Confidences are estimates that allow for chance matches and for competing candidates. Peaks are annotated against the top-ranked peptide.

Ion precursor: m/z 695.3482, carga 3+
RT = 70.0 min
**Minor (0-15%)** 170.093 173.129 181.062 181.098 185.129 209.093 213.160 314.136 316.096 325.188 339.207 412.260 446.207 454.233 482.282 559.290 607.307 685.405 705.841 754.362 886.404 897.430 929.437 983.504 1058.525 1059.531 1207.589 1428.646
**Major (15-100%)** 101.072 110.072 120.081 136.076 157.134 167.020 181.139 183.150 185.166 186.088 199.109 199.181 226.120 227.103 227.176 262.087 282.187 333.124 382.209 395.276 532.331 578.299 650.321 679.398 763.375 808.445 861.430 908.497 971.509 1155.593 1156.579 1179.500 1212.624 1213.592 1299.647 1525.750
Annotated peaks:
y1: 181.139
y2: 282.187
y3: 395.276
y4: 532.331
y5: 679.398
y6: 808.445
y7: 971.509
y8: 1058.525
y9: 1155.593
y9^2+: 578.299
y10: 1212.624
y11: 1299.647
y11^2+: 650.321
y13: 1525.750
y13^2+: 763.375
b2: 227.176
b4: 412.260
b5: 559.290
b9: 929.437
y12-18^2+: 705.841
y13-18^2+: 754.362
a2: 199.181
int(IA-28): 157.134
int(IA): 185.129
int(AN): 186.088
int(PE-28): 199.109
int(PE-18): 209.093
int(PE): 227.103
int(NM[Oxidation]): 262.087
int(PES): 314.136
int(ANM[Oxidation]): 333.124
int(IANM[Oxidation]): 446.207
immonium H: 110.072
immonium F: 120.081
immonium Y: 136.076
y8 13C: 1059.531
Sequence: LIANM[Oxidation]PESGPSYEFHLTR[Label:13C(6)]
P(correct): 99%
Alternative assignments: none found
Elemental formula: C86[13C]6H140N24O29S
Monoisotopic mass: 2083.0140 Da
Mass error: +4.2 ppm
Backbone bonds with an ion: 14 of 17
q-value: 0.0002
Protein: ERO1-like protein alpha (ERO1A, Q96HE7)
Location: 420-437
Species: Homo sapiens
Neutral mass: 2083.023 Da
Order not fixed by the main ion series: A3-N4, P6-E7

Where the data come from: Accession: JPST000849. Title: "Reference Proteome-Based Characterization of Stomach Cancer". The sample comes from Homo sapiens. The sample: strain: SNU-16; material: cells; health: stomach cancer; fraction: fraction 6. Proteins were cut into peptides with trypsin. The peptide ions were fragmented by HCD; the mass spectrometer was Q Exactive.